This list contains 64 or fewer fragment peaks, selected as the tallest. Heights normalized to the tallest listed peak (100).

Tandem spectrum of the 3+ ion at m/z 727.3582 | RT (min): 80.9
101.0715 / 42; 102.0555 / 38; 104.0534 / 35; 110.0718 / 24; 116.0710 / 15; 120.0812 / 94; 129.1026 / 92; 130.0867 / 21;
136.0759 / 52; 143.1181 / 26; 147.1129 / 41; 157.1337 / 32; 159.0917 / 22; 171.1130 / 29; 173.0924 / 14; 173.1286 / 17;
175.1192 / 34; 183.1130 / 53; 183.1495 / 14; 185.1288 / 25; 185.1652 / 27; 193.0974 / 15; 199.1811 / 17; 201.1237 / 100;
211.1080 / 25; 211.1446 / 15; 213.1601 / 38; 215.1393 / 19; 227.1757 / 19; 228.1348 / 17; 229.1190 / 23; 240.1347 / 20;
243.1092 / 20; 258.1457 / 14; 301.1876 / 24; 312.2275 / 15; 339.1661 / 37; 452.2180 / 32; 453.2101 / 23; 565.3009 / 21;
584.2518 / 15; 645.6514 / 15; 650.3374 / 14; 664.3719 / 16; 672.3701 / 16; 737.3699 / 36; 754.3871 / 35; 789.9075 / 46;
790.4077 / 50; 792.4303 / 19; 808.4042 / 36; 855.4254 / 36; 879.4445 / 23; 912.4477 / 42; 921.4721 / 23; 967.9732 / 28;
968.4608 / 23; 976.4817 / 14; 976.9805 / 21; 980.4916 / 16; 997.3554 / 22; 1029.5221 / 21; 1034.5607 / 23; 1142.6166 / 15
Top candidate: EVQNMASEEKLEQVLSSMK, very high
Mods: none | Molecular formula: C90H154N24O34S2 | Explained intensity: 49% | Bond coverage: 12 of 18 | Neutral mass: 2179.053 Da | Order taken from the database: E1-V2, S7-K10, S16-M18
What each peak is:
101.0715 / 42 "imm Q"; 102.0555 / 38 "a1"; 104.0534 / 35 "imm M"; 110.0718 / 24 "none"; 116.0710 / 15 "none"; 120.0812 / 94 "none"; 129.1026 / 92 "y1-H2O"; 130.0867 / 21 "y1-NH3";
136.0759 / 52 "none"; 143.1181 / 26 "none"; 147.1129 / 41 "y1"; 157.1337 / 32 "none"; 159.0917 / 22 "none"; 171.1130 / 29 "none"; 173.0924 / 14 "none"; 173.1286 / 17 "none";
175.1192 / 34 "none"; 183.1130 / 53 "none"; 183.1495 / 14 "none"; 185.1288 / 25 "none"; 185.1652 / 27 "none"; 193.0974 / 15 "none"; 199.1811 / 17 "none"; 201.1237 / 100 "a2";
211.1080 / 25 "b2-H2O"; 211.1446 / 15 "none"; 213.1601 / 38 "none"; 215.1393 / 19 "none"; 227.1757 / 19 "none"; 228.1348 / 17 "none"; 229.1190 / 23 "b2"; 240.1347 / 20 "none";
243.1092 / 20 "none"; 258.1457 / 14 "none"; 301.1876 / 24 "none"; 312.2275 / 15 "none"; 339.1661 / 37 "b3-H2O"; 452.2180 / 32 "y4"; 453.2101 / 23 "b4-H2O"; 565.3009 / 21 "y5";
584.2518 / 15 "b5-H2O"; 645.6514 / 15 "none"; 650.3374 / 14 "none"; 664.3719 / 16 "y6"; 672.3701 / 16 "none"; 737.3699 / 36 "none"; 754.3871 / 35 "y13++"; 789.9075 / 46 "y14++";
790.4077 / 50 "y14++ isotope"; 792.4303 / 19 "y7"; 808.4042 / 36 "none"; 855.4254 / 36 "y15++"; 879.4445 / 23 "none"; 912.4477 / 42 "y16++"; 921.4721 / 23 "y8"; 967.9732 / 28 "y17-NH3++";
968.4608 / 23 "none"; 976.4817 / 14 "y17++"; 976.9805 / 21 "y17++ isotope"; 980.4916 / 16 "none"; 997.3554 / 22 "none"; 1029.5221 / 21 "none"; 1034.5607 / 23 "y9"; 1142.6166 / 15 "none"

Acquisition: The sample under study is from Homo sapiens. The sample: material: kidney tissue; method: LC-MS/MS, Q Exactive HF. Fragmentation | HCD.